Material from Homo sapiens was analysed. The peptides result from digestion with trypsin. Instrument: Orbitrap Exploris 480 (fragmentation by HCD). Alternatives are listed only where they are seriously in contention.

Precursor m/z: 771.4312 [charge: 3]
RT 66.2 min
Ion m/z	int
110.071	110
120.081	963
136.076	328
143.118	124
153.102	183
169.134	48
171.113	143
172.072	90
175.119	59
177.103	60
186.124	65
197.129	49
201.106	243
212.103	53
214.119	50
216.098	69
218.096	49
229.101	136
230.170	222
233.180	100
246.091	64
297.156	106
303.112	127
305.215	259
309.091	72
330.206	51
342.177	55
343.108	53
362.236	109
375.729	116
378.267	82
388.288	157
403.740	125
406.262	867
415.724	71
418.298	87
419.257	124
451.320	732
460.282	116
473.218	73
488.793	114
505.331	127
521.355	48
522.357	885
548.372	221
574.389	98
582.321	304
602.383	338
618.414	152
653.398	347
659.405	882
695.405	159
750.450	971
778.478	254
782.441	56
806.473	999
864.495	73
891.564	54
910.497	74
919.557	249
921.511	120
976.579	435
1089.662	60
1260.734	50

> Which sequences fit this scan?
1) [TMTpro]-TPVGFIGLGNMGNPMAK[TMTpro], probability 99%

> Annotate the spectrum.
120.081 [immonium F], 143.118 [internal IG-CO], 169.134 [internal PV-CO], 171.113 [internal IG], 172.072 [internal GN], 197.129 [internal PV], 201.106 [internal PM-CO], 212.103 [internal NP], 218.096 [internal NM-CO], 229.101 [internal PM], 246.091 [internal NM], 303.112 [internal GNM], 305.215 [intact tag], 342.177 [internal GLGN], 375.729 [y4^2+], 378.267 [a1], 406.262 [b1], 451.320 [y1], 505.331 [y2-NH3], 522.357 [y2], 574.389 [a3], 602.383 [b3], 653.398 [y3], 659.405 [b4], 750.450 [y4], 778.478 [a5], 806.473 [b5], 864.495 [y5], 891.564 [a6], 919.557 [b6], 921.511 [y6], 976.579 [b7], 1089.662 [b8], 1260.734 [b10]

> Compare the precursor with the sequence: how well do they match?
Calc. m/z 771.4299, error +1.7 ppm.